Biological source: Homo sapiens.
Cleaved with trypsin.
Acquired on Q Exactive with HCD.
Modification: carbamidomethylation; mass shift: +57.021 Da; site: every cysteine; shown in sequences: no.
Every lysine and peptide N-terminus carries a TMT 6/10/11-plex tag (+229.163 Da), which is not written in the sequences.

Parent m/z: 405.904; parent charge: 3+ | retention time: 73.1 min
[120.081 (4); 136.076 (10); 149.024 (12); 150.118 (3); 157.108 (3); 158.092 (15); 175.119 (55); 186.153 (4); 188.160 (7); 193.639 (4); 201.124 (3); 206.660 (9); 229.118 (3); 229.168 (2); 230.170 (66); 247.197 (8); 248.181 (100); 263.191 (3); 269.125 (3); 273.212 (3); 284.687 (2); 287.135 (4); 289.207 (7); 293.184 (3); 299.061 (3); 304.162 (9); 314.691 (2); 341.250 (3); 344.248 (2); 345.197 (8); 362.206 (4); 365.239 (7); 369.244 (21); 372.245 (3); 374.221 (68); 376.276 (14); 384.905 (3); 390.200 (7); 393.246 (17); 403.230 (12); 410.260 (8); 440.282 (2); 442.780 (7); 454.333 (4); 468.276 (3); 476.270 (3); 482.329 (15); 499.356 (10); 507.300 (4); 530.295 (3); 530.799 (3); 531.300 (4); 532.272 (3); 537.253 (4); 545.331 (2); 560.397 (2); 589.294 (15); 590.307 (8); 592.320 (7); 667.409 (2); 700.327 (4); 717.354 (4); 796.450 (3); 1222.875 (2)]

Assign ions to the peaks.
157.108 y1-H2O | 158.092 y1-NH3 | 175.119 y1 | 193.639 b1²⁺ | 230.170 tag ion | 287.135 y2-NH3 | 304.162 y2 | 403.230 y3 | 482.329 b2-NH3 | 499.356 b2 | 532.272 y4 | 589.294 y5 | 667.409 b4-NH3 | 700.327 y6-NH3 | 717.354 y6 | 796.450 b5-NH3

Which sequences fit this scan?
1. RLQGEVQ(deam)R [0.99]

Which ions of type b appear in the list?
b1 and b2.

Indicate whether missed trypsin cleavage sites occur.
Cleavage did not occur after R1; the total is 1.